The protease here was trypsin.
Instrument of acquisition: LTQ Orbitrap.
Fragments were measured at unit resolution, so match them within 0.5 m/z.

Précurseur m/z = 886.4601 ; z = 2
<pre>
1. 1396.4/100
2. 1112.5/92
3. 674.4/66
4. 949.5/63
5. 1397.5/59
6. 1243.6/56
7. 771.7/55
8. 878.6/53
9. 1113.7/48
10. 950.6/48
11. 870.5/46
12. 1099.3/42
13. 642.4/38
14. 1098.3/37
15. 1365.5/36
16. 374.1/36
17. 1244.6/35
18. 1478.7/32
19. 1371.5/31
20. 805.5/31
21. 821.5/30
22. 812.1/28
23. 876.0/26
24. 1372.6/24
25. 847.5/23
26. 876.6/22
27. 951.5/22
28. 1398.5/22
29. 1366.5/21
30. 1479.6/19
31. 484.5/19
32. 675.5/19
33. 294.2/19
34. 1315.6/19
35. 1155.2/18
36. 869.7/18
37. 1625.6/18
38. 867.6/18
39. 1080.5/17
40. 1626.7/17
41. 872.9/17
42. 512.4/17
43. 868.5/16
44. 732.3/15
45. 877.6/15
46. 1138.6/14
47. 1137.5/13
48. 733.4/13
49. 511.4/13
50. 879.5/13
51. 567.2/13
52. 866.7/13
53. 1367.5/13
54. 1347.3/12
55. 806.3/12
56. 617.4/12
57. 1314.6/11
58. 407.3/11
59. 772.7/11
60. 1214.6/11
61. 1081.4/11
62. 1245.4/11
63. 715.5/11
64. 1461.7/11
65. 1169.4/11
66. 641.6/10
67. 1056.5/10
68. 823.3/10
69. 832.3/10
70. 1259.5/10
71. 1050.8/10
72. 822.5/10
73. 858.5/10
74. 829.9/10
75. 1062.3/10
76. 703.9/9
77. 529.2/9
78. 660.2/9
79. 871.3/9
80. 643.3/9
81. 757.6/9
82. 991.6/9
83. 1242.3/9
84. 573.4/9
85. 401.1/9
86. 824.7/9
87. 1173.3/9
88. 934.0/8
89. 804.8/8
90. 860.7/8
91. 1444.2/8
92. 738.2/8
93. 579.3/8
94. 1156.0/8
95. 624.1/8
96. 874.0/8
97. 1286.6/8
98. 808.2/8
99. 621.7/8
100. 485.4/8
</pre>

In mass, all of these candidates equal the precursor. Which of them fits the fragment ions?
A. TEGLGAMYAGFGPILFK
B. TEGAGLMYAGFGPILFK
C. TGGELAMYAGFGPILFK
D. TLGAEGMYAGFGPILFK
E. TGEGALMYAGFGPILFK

Option: A; peptide: TEGLGAMYAGFGPILFK.

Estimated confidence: confident, 99%
Ions assigned:
- 294.2: y2
- 401.1: b4
- 407.3: y3
- 529.2: b6
- 617.4: y5
- 660.2: b7
- 674.4: y6
- 675.5: y6 13C
- 771.7: y15²⁺
- 821.5: y7
- 822.5: y7 13C
- 823.3: b8
- 878.6: y8
- 879.5: y8 13C
- 949.5: y9
- 950.6: y9 13C
- 1080.5: b11-H2O
- 1081.4: b11-H2O 13C
- 1098.3: b11
- 1112.5: y10
- 1113.7: y10 13C
- 1137.5: b12-H2O
- 1243.6: y11
- 1244.6: y11 13C
- 1314.6: y12
- 1365.5: b14
- 1366.5: b14 13C
- 1371.5: y13
- 1372.6: y13 13C
- 1478.7: b15
- 1479.6: b15 13C
- 1625.6: b16
- 1626.7: b16 13C